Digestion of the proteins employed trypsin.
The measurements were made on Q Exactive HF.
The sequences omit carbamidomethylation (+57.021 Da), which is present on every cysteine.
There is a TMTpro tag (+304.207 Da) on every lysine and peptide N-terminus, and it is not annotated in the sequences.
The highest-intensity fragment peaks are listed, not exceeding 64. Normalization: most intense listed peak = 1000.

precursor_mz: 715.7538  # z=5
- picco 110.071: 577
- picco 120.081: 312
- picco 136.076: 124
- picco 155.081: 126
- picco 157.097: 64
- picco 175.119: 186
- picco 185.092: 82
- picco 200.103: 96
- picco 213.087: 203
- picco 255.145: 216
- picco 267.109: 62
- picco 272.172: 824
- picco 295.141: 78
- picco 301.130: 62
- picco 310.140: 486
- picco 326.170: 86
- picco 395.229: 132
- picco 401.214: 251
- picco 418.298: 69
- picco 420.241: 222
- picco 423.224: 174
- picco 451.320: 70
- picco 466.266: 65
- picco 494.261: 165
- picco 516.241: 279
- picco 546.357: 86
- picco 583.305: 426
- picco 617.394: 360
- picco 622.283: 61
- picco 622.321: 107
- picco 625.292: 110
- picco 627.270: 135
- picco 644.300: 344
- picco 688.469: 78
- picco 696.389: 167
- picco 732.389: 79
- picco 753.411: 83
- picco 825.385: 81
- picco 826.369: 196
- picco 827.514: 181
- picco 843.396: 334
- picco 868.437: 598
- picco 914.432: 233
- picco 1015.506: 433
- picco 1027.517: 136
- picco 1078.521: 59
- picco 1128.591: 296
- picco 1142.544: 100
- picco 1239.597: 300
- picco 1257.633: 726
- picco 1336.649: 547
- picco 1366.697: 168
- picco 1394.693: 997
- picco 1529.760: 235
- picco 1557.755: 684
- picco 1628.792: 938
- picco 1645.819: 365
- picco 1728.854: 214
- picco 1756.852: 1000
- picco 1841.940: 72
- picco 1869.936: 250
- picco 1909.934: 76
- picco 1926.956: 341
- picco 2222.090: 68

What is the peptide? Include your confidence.
- DYLGDFIEHYAQLGPSQPPDLAQAQDEPR - 99%

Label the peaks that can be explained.
175.12: y1 | 272.17: y2 | 401.21: y3 | 516.24: y4 | 644.30: y5 | 843.40: y7 | 914.43: y8 | 1027.52: y9 | 1142.54: y10 | 1239.60: y11 | 1336.65: y12 | 420.24: b1 | 583.31: b2 | 696.39: b3 | 753.41: b4 | 868.44: b5 | 1015.51: b6 | 1128.59: b7 | 1257.63: b8 | 1394.69: b9 | 1557.76: b10 | 1628.79: b11 | 1756.85: b12 | 1869.94: b13 | 1926.96: b14 | 255.15: y2-NH3 | 627.27: y5-NH3 | 825.39: y7-H2O | 826.37: y7-NH3 | 1909.93: b14-NH3 | 2222.09: b17-NH3 | 1366.70: a9 | 1529.76: a10 | 1728.85: a12 | 1841.94: a13 | 155.08: int(GP) | 157.10: int(PS-CO) | 185.09: int(PS) | 200.10: int(AQ) | 213.09: int(PD) | 267.11: int(EH) | 301.13: int(HY) | 310.14: int(PPD) | 326.17: int(PDL) | 423.22: int(PPDL) | 494.26: int(PPDLA) | 622.28: int(PSQPPD) | 622.32: int(PPDLAQ) | 110.07: immonium H | 120.08: immonium F | 136.08: immonium Y

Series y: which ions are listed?
y1, y2, y3, y4, y5, y7, y8, y9, y10, y11 and y12.

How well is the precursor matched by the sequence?
With a calculated m/z of 715.7540, the error comes to -0.3 ppm.